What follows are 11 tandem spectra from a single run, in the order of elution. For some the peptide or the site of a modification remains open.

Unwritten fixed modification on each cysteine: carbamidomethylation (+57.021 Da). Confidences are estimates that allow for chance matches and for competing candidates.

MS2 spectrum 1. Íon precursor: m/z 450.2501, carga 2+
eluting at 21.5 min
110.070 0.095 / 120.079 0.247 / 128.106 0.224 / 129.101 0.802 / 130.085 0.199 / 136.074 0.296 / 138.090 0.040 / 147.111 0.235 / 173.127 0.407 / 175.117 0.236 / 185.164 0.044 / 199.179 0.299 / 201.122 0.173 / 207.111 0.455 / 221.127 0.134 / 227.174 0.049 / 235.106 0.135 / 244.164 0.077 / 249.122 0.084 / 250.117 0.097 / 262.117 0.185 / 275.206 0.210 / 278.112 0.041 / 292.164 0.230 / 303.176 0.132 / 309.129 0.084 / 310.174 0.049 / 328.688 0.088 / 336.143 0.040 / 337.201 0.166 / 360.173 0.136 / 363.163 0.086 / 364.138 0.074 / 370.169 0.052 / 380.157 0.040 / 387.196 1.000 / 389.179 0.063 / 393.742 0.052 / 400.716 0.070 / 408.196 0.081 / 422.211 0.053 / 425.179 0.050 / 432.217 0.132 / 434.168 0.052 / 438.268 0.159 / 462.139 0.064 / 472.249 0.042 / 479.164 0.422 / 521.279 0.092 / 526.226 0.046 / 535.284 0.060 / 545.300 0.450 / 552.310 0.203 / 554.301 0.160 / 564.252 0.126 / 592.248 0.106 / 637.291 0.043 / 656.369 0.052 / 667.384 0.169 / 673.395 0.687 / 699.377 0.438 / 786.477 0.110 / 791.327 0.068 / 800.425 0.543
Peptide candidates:
* VTFNYKK: 95%
Modified residues: none | Precursor mass error: -6.2 ppm | Matched intensity: 37% | Protein's organism: Flavobacterium johnsoniae | Precursor neutral mass: 898.486 Da
Identified fragments: {"imm F": 120.079, "y1-H2O": 129.101, "y1-NH3": 130.085, "imm Y": 136.074, "y1": 147.111, "a2": 173.127, "b2": 201.122, "y2": 275.206, "int TFN": 363.163, "y6^2": 400.716, "int FNY": 425.179, "y3": 438.268, "int TFNY": 526.226, "y4-NH3": 535.284, "y4": 552.310, "y5": 699.377, "y6": 800.425}
Probable second peptide in the scan: IIKIEQR, charge 2, m/z 450.28; its peaks: y1 175.117, b2 227.174, y2 303.176, y3 432.217, y4 545.300, y5 673.395, y6 786.477

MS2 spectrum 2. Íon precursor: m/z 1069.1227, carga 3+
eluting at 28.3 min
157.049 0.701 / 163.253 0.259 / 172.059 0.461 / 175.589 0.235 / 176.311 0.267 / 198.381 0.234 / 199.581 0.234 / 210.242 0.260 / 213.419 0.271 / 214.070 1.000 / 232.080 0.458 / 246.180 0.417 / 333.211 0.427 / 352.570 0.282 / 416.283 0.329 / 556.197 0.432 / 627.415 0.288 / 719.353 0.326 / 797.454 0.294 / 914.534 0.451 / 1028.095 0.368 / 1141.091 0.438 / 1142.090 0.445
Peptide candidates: no peptide assigned
Precursor neutral mass: 3204.346 Da

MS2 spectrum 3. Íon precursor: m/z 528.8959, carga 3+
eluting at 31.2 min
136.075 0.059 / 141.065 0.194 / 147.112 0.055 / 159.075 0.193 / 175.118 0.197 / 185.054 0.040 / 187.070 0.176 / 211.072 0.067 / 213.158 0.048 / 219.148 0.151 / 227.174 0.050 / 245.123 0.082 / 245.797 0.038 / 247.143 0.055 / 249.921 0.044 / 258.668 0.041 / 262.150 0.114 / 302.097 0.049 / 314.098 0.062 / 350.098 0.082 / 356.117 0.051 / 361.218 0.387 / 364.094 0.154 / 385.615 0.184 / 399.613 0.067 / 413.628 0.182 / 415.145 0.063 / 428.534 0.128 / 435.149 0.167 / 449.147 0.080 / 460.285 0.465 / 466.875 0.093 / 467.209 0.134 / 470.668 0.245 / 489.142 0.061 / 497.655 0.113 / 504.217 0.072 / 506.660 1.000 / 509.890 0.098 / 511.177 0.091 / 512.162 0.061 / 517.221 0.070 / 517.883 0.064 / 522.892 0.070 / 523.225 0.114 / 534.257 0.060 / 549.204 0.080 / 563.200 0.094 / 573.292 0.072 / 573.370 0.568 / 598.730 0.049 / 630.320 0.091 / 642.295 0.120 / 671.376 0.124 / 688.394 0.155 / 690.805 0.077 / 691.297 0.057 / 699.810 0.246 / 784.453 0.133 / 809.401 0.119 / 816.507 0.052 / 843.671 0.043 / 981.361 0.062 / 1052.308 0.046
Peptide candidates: no reliable match
Precursor neutral mass: 1583.666 Da

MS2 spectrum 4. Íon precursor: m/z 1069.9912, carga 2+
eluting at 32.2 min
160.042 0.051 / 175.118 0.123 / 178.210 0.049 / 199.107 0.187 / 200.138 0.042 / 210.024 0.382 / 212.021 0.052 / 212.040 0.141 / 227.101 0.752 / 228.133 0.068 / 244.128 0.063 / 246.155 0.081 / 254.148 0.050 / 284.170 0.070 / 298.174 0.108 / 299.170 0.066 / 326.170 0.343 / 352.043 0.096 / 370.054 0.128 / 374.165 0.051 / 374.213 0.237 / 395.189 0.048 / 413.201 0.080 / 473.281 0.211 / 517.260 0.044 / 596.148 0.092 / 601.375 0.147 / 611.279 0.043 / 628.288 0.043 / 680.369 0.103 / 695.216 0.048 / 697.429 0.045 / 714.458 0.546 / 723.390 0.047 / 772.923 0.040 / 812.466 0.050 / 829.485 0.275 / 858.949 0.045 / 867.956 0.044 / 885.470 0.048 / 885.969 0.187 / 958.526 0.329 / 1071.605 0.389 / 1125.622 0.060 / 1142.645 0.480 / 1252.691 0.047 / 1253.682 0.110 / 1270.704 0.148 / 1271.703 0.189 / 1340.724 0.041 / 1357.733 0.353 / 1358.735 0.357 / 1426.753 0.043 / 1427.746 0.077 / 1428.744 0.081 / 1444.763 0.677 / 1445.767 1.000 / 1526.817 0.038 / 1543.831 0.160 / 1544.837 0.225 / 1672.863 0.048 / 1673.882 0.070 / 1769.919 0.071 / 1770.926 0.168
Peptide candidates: not identified
Precursor neutral mass: 2137.968 Da

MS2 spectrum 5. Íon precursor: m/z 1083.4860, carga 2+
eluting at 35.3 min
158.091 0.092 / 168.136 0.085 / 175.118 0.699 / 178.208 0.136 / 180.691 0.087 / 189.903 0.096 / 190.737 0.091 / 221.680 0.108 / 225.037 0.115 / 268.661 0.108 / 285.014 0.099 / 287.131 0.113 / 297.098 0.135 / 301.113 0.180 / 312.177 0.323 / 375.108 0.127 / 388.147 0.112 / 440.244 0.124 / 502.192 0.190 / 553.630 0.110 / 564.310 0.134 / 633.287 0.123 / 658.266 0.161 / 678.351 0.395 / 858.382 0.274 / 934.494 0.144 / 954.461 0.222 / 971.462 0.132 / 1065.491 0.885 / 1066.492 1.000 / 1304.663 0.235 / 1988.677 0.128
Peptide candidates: none found
Precursor neutral mass: 2164.957 Da

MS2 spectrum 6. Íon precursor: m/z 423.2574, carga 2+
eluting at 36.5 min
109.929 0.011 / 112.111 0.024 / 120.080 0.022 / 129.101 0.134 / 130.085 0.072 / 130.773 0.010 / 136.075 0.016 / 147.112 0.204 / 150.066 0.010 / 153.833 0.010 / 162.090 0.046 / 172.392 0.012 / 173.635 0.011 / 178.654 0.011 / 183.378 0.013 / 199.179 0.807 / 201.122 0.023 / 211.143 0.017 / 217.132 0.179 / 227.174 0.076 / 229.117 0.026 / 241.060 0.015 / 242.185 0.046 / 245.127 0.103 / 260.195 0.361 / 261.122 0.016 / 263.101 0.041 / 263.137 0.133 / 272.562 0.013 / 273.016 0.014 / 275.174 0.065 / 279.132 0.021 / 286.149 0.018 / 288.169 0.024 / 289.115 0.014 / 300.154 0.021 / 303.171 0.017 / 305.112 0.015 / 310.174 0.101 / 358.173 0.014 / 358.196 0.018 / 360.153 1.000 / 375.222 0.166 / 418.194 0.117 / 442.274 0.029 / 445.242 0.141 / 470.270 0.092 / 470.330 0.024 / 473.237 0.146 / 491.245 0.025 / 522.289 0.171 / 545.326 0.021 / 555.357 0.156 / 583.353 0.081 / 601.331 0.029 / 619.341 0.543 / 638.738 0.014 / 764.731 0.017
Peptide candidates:
* IIPFDLK: 85%
* none of these: 15%
Modified residues: none | Precursor mass error: -6.6 ppm | Matched intensity: 77% | Protein's organism: Flavobacterium johnsoniae | Precursor neutral mass: 844.500 Da
Identified fragments: {"imm F": 120.080, "y1-H2O": 129.101, "y1-NH3": 130.085, "y1": 147.112, "a2": 199.179, "int DL-CO": 201.122, "int IP": 211.143, "int PF-CO": 217.132, "b2": 227.174, "int DL": 229.117, "y2-H2O": 242.185, "int PF": 245.127, "y2": 260.195, "int FD": 263.101, "y5^2": 310.174, "y3-NH3": 358.196, "int PFD": 360.153, "y3": 375.222, "int IPFD": 473.237, "y4": 522.289, "y5-H2O": 601.331, "y5": 619.341}

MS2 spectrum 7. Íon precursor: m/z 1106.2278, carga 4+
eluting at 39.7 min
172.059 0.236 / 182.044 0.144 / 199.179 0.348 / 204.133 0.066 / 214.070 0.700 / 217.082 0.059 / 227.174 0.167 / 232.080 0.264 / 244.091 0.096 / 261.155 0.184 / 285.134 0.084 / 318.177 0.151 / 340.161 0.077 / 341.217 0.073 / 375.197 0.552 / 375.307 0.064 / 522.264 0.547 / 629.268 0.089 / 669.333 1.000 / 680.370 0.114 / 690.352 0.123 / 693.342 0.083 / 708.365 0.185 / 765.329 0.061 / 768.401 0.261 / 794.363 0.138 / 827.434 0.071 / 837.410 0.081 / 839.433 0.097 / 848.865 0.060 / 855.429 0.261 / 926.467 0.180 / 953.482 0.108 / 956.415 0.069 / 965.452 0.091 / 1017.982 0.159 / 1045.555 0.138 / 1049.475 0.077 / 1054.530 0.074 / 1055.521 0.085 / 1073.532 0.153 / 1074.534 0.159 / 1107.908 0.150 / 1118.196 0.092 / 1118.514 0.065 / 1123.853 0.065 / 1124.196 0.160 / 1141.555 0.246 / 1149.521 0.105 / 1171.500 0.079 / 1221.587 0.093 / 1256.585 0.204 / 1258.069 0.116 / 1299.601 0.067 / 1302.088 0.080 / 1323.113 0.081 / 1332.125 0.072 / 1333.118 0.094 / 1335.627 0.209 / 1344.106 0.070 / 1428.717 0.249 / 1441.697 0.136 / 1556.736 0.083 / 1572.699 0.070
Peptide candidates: no confident match
Precursor neutral mass: 4420.882 Da

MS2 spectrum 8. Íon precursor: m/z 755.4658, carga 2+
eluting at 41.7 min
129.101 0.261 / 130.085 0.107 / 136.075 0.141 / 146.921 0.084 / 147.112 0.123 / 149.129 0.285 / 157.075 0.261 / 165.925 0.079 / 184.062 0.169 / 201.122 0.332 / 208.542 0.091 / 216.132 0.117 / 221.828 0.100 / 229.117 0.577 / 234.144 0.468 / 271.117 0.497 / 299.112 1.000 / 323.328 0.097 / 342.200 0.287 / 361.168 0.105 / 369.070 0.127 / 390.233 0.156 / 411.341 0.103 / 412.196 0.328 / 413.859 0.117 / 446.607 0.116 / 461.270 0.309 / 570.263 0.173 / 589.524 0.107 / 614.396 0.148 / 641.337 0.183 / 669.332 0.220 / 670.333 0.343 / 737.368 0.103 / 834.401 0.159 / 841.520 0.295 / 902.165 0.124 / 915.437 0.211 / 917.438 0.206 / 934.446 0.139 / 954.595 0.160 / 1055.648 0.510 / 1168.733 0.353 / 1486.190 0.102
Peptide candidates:
* DLLLTINLITRPK: 98%
Modified residues: none | Precursor mass error: -7.9 ppm | Matched intensity: 32% | Protein's organism: Flavobacterium johnsoniae | Precursor neutral mass: 1508.917 Da
Identified fragments: {"y1-H2O": 129.101, "y1-NH3": 130.085, "y1": 147.112, "a2": 201.122, "b2": 229.117, "b3": 342.200, "y5": 614.396, "y7": 841.520, "y8": 954.595, "y9": 1055.648, "y10": 1168.733}

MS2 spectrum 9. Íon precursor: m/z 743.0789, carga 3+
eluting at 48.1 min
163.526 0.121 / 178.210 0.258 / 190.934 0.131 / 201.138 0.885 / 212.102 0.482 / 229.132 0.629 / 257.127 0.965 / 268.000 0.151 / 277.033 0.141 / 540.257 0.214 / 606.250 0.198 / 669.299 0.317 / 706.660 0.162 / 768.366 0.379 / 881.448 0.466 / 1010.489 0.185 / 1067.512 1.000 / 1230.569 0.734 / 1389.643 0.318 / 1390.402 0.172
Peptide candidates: not identified
Precursor neutral mass: 2226.215 Da

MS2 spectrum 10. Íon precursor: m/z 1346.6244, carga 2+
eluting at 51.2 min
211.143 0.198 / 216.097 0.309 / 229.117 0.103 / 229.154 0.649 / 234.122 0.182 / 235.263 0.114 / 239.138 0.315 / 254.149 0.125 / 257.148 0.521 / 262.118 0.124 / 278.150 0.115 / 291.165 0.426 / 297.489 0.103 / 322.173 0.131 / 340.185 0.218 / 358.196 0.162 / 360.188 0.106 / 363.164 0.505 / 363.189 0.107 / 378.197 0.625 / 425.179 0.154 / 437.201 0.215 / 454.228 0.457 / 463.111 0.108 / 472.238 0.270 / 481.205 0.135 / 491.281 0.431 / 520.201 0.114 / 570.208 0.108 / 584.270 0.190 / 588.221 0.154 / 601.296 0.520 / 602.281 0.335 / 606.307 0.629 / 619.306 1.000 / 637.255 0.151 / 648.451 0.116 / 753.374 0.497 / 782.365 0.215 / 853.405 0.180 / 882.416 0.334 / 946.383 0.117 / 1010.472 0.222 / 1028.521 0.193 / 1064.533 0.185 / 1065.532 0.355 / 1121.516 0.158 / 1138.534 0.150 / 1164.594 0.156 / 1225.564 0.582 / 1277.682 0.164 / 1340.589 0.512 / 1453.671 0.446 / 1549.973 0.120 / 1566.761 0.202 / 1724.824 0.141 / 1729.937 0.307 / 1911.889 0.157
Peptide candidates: unidentified
Precursor neutral mass: 2691.234 Da

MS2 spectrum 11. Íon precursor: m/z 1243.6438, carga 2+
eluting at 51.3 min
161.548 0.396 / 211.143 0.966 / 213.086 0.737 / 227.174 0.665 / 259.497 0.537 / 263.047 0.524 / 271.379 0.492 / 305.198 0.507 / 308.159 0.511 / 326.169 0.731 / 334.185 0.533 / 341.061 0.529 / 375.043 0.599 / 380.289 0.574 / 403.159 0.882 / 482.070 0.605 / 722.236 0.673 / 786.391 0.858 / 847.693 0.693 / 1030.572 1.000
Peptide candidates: no reliable match
Precursor neutral mass: 2485.273 Da

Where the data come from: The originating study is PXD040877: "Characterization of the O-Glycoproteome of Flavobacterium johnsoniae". The sample is from Flavobacterium johnsoniae UW101. Cells fractionated into membrane, soluble and culture fluid; SDS-PAGE, 12 gel bands excised, in-gel trypsin digestion; label-free LC-MS/MS on Orbitrap Fusion Lumos. Recorded for this sample: strain: UW101; material: soluble fraction; extract: SDS-PAGE gel bands, trypsin digest. Proteins were proteolysed with trypsin. For these measurements the instrument was Orbitrap Fusion Lumos.